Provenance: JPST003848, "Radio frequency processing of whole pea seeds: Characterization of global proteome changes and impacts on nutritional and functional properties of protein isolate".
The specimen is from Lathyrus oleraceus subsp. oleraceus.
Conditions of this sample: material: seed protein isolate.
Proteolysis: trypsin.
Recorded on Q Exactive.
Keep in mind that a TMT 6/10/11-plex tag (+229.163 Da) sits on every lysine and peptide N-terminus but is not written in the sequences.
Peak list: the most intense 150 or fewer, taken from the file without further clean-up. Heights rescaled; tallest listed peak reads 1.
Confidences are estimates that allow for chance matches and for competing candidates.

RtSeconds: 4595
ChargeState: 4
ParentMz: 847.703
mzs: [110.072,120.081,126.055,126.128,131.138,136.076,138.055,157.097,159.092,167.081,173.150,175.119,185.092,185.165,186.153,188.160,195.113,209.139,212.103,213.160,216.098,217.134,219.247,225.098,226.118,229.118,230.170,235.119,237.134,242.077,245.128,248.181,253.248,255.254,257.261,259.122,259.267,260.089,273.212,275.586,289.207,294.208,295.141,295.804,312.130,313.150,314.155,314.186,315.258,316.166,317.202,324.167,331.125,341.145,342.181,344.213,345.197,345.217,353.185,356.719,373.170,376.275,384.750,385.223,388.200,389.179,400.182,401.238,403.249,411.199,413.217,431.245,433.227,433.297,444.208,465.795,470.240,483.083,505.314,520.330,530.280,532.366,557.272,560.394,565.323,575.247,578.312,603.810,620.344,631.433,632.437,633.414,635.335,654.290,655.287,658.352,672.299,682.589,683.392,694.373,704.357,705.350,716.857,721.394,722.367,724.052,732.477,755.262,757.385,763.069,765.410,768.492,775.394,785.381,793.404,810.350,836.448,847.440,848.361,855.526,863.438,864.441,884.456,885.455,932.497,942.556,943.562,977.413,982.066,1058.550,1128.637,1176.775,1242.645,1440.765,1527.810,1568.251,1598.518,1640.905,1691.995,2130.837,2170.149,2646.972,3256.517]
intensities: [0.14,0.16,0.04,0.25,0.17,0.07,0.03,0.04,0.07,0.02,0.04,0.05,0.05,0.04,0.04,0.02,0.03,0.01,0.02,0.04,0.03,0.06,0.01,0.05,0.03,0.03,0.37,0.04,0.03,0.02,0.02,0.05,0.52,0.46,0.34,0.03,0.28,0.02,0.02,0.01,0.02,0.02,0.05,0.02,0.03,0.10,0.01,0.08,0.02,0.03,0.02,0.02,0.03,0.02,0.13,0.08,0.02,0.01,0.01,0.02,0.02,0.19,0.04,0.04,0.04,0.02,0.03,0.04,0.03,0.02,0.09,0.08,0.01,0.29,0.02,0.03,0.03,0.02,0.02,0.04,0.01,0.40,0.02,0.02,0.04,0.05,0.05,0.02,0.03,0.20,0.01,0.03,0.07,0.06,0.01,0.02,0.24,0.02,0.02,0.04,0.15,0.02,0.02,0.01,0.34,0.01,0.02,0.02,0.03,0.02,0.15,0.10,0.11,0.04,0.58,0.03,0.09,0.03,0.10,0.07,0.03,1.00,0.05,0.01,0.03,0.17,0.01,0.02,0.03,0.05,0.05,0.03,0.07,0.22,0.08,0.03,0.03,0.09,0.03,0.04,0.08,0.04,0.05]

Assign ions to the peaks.
376.275  y1 +K
433.297  y2 +G
532.366  y3 +V
631.433  y4 +V
768.492  y5 +H
384.750  y5++
855.526  y6 +S
942.556  y7 +S
1128.637  y8 +W
1527.810  y12
1640.905  y13 +L
344.213  b1 +N
431.245  b2 +S
578.312  b3 +F
635.335  b4 +G
722.367  b5 +S
793.404  b6 +A
864.441  b7 +A
1058.550  b9 +PP
620.344  y9-NH3++
704.357  b5-H2O
775.394  b6-H2O
403.249  a2
694.373  a5
765.410  a6
836.448  a7
157.097  int. VG
167.081  int. SP-H2O
185.092  int. SP
185.165  int. LV-CO
195.113  int. PP
209.139  int. HV-CO
213.160  int. LV
216.098  int. SQ
217.134  int. PF-CO
225.098  int. SH
229.118  int. DL
237.134  int. HV
242.077  int. GSD-H2O
245.128  int. PF
260.089  int. GSD
295.141  int. PSQ-H2O
312.130  int. SSH
313.150  int. PSQ
316.166  int. PFA
324.167  int. SHV
331.125  int. AGSD
342.181  int. PPF
373.170  int. GSDL
400.182  int. SPSQ
411.199  int. SSHV
413.217  int. APPF
470.240  int. PPFAG
557.272  int. PPFAGS
575.247  int. PFAGSD
110.072  imm H
120.081  imm F
159.092  imm W
230.170  intact tag
126.128  reporter ion
131.138  reporter ion
314.155  int. PSQ isotope
345.217  b1 isotope
632.437  y4 isotope
943.562  y7 isotope

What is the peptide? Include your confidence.
NSFGSAAPPFAGSDLVLSPSQWSSHVVGK - secure, 99%

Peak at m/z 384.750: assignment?
At m/z 384.750 the ion is y5++, which denotes the last 5 residues (HVVGK), charge 2+.